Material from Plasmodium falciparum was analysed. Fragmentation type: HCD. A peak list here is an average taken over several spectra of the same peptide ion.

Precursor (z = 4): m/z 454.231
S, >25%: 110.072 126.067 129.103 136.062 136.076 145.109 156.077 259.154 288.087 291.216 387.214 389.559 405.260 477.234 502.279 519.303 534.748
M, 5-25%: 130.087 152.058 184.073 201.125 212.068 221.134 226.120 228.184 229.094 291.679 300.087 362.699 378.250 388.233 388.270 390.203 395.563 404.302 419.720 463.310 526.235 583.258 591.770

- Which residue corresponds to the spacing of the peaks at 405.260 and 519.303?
  gap=114.043; residue=asparagine (N); residue mass=114.043

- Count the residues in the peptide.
  Residue count: 13.

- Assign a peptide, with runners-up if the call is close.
  [+144.1021]-INTHNNDDNINNK[+144.1021]
Conf.: very strong

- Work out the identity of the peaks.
  291.216 y1
110.072 H immonium
405.260 y2
534.748 b8^2+
145.109 tag ion
519.303 y3
477.234 b7^2+
502.279 y3-NH3
362.699 b5^2+
526.235 b8-NH3^2+
419.720 b6^2+
591.770 b9^2+
583.258 b9-NH3^2+
388.233 y2-NH3